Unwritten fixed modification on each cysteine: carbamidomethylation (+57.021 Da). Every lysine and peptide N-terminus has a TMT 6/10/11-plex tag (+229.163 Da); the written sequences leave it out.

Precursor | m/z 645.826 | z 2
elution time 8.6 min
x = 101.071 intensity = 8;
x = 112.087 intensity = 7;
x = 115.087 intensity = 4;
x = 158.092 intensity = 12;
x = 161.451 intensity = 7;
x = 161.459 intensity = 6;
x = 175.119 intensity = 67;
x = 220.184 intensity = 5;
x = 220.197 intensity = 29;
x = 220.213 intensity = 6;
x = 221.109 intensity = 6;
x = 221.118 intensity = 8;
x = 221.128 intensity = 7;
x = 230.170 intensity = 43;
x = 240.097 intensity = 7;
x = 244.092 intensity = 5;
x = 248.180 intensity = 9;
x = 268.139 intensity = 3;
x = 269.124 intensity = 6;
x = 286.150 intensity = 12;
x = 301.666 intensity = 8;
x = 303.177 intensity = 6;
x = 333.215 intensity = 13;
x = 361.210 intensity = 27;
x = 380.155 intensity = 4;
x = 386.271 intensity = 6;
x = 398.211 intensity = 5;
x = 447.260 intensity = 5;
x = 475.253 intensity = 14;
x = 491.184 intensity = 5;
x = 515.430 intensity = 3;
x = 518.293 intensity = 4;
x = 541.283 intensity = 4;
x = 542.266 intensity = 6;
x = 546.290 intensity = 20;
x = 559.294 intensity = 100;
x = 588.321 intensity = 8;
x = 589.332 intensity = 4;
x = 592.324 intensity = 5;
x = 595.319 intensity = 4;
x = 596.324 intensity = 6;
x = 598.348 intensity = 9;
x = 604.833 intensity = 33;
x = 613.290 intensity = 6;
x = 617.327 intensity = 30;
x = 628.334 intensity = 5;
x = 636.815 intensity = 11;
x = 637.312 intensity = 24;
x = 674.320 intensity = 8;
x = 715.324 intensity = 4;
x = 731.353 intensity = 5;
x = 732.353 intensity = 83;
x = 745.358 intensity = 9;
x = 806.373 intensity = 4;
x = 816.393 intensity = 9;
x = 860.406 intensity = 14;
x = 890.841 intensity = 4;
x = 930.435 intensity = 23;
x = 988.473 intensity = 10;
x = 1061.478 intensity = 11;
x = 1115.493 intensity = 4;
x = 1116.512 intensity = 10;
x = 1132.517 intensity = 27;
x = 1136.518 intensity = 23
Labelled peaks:
ion	m/z
y4+	559.294
b5+	732.353
y1+	175.119
tag ion	230.170
b4+	617.327
b1+	361.210
prec-NH3++	637.312
y8+	930.435
b3+	546.290
b6+	860.406
b2+	475.253
a1+	333.215
y1-NH3+	158.092
y2-NH3+	286.150
prec-H2O++	636.815
b7+	988.473
y7+	816.393
y6+	745.358
y5+	674.320
immonium Q	101.071
immonium R-NH3	112.087
y2+	303.177
y4-NH3+	542.266
int DQ	244.092
a2+	447.260
b5-NH3+	715.324
y4-H2O+	541.283
a3+	518.293
a4+	589.332
Peptide call: MNAADQQQR
Estimated confidence: 99%
Modifications: only the fixed ones
Intensity explained: 66%
Neutral mass: 1289.637 Da
Peptide ends: one end was not made by the enzyme

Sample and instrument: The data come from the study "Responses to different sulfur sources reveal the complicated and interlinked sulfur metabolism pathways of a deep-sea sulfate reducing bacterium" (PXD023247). The sample is from Oceanidesulfovibrio marinus. Experimental condition: run type: fraction series; strain: CS1; material: cells. Digestion protease: trypsin. The mass spectrometer used was Q Exactive Plus, with HCD as the fragmentation method.